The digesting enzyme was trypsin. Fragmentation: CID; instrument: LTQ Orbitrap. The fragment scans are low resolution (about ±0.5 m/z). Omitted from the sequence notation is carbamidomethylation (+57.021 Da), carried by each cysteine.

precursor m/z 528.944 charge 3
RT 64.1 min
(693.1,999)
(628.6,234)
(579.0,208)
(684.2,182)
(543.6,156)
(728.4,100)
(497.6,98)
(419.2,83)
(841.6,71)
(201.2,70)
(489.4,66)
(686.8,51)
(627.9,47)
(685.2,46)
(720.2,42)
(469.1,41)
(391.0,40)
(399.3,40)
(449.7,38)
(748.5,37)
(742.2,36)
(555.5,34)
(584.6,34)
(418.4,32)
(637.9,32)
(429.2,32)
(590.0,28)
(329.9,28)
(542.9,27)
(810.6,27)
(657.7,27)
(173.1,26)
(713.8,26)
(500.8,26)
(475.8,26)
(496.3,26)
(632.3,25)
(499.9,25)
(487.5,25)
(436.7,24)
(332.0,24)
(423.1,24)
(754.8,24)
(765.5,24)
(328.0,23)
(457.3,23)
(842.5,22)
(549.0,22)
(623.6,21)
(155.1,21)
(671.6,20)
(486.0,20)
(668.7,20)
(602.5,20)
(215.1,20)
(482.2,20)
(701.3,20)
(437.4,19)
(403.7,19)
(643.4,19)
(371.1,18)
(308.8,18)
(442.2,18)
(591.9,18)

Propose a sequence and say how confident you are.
{"AEEVAPKEELAAEAK": "99%"}

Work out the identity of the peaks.
693.1 y13²⁺, 628.6 y12²⁺, 579.0 y11²⁺, 684.2 y13-H2O²⁺ or b13²⁺, 543.6 y10²⁺, 489.4 y5, 418.4 y4, 429.2 b4, 602.5 y6

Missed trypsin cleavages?
Missed cleavages: 1; C-terminal to K7.

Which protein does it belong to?
Neurofilament medium polypeptide (NEFM, O77788), residues 597 to 611.